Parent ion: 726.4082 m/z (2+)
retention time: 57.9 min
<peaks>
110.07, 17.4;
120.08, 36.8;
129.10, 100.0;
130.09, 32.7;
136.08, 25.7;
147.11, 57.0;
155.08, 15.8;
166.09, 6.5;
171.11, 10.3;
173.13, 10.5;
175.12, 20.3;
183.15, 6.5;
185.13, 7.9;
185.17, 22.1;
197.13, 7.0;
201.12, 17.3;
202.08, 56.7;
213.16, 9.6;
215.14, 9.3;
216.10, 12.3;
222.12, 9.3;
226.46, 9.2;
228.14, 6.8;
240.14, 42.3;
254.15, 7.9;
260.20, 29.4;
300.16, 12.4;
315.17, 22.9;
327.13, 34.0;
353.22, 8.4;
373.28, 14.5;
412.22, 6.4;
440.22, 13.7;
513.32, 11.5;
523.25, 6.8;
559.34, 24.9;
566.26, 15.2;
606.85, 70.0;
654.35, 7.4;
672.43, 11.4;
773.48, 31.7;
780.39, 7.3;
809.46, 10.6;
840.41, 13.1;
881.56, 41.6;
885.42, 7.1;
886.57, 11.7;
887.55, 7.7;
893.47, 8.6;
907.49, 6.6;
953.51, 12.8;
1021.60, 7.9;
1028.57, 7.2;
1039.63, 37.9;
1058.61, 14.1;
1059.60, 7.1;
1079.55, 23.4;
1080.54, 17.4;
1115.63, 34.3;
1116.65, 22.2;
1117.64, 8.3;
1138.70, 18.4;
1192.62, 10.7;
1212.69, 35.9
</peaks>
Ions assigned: 147.11 = y1 +K, 260.20 = y2 +L, 373.28 = y3 +L, 559.34 = y5 +GE, 672.43 = y6 +L, 773.48 = y7 +T, 886.57 = y8 +I, 1058.61 = y10 +GD, 1115.63 = y11 +G, 1212.69 = y12 +P, 606.85 = y12^2, 240.14 = b2 +[-17.0265]-QK, 566.26 = b6, 780.39 = b8 +IT, 893.47 = b9 +L, 1079.55 = b11 +GE, 1192.62 = b12 +L, 129.10 = y1-H2O, 130.09 = y1-NH3, 222.12 = b2-H2O, 300.16 = internal LGE, 327.13 = internal PGGD, 440.22 = internal PGGDI
Putative IDs:
* [-17.0265]-QKPGGDITLGELLK: 99%
Theoretical neutral mass: 1450.8031 Da; Precursor error: -0.9 ppm; Cleavages seen: 10 of 13; Measured neutral mass: 1450.802 Da; Residues whose order the peaks leave open: Q1-K2, G5-D6, G10-E11

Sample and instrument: Digestion enzyme: trypsin. Method used for fragmentation: HCD.